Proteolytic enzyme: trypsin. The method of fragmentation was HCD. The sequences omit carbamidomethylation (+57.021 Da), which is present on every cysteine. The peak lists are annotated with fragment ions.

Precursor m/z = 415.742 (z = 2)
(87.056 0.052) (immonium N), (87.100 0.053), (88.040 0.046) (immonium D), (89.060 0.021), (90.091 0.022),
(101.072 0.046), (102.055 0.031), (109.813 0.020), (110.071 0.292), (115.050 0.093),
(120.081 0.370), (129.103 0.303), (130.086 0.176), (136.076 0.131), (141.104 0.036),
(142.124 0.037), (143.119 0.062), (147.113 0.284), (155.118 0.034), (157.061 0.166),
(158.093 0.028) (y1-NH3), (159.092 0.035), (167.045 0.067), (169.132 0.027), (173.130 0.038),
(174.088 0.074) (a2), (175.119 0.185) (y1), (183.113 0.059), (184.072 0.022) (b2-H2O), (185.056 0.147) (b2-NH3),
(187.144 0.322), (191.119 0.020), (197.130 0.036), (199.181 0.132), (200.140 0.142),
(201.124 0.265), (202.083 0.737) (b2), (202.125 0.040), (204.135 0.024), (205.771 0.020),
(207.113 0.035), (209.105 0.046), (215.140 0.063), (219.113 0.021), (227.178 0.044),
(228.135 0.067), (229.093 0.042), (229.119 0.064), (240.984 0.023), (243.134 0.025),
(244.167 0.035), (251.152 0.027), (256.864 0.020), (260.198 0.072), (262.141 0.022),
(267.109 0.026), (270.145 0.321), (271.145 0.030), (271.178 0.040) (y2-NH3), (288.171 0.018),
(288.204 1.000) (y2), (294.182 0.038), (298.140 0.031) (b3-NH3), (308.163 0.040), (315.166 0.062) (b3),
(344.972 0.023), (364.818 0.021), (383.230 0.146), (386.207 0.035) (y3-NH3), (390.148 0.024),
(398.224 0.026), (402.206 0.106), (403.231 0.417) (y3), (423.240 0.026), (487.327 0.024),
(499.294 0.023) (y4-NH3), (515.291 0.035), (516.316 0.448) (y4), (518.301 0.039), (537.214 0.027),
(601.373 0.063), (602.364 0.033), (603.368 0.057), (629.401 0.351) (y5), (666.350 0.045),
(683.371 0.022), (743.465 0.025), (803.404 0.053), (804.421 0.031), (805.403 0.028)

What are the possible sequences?
SNIIDLR (0.99)

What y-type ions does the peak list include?
y1, y2, y3, y4 and y5.